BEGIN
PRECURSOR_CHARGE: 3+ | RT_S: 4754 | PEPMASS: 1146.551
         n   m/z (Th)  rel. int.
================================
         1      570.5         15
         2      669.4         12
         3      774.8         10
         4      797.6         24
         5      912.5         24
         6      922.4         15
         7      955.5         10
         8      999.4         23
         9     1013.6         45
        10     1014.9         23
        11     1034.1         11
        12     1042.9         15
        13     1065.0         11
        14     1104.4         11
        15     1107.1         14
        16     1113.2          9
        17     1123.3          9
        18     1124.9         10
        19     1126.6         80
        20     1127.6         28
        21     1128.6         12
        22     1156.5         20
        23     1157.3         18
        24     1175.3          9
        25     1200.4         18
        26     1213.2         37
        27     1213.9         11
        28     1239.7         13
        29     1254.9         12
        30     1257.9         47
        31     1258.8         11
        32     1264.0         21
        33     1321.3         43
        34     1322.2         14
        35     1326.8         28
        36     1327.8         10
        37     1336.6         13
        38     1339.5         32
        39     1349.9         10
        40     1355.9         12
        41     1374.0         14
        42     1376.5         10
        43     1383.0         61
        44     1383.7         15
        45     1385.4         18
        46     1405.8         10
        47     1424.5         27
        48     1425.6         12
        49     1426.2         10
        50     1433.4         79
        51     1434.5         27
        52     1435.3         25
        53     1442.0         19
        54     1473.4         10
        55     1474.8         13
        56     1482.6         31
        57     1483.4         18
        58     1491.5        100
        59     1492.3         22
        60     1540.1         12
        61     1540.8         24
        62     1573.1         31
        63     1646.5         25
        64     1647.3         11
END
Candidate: GGLMDVTSYDDAESAKDQLDSLLTDGAVIYFK
Reliability: 99%
Modifications: none
Elemental formula: C150H233N35O55S
Intensity explained: 63%
Backbone bonds with an ion: 19 of 31
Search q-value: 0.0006
Protein: UDP-N-acetylmuramoyl-tripeptide--D-alanyl-D-alanine ligase (murF, A0A1M5Z744)
Organism: Butyrivibrio fibrisolvens
Measured neutral mass: 3436.631 Da
Residues the ladder does not order: G1-V6, D11-A12, S14-D20
Annotation:
y4: 570.5
y5: 669.4
y7: 797.6
y8: 912.5
y9: 1013.6
y10: 1126.6
y11: 1239.7
y12: 1326.8
y19++: 1042.9
y20++: 1107.1
y22++: 1200.4
y23++: 1257.9
y24++: 1339.5
y25++: 1383.0
y26++: 1433.4
b22++: 1156.5
b23++: 1213.2
b25++: 1321.3
b26++: 1349.9
b27++: 1385.4
b29++: 1491.5
b30++: 1573.1
b31++: 1646.5
b13-H2O: 1336.6
y18++ or b19++: 999.4
y27++ or b29-H2O++: 1482.6
y10 M+1: 1127.6
y12 M+1: 1327.8

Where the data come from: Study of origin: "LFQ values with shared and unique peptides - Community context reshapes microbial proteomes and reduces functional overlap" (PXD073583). Sample details: medium: YCFA medium. The peptides come from proteins digested with trypsin. Fragment ions were generated by CID. Fragment tolerance: 0.5 m/z.